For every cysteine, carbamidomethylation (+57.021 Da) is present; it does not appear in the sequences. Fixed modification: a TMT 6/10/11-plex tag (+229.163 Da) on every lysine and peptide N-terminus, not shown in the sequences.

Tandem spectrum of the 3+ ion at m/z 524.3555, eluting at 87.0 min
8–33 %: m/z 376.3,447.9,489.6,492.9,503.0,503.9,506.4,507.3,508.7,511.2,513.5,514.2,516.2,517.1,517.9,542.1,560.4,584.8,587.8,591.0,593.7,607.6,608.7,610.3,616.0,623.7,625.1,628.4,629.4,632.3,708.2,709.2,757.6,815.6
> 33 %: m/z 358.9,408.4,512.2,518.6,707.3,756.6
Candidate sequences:
1. KEVPVAIK	very high
Modifications: only the fixed ones
Error: +1.3 ppm
Share of listed intensity explained: 39%
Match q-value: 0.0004
Observed mass: 1570.045 Da
Fragment annotation: 358.9 -> b2++ | 376.3 -> y1 | 408.4 -> b3++ | 489.6 -> y2 | 492.9 -> y7++ | 506.4 -> b5++ | 518.6 -> p-H2O+++ | 542.1 -> b6++ | 560.4 -> y3 | 756.6 -> y5 | 757.6 -> y5 isotope | 815.6 -> b3

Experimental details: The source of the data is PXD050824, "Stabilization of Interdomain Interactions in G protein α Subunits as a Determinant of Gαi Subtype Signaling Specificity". Sample organism: Homo sapiens. For digestion, trypsin was used. Measured on Orbitrap Fusion (CID). Fragments were measured at unit resolution, so match them within 0.5 m/z.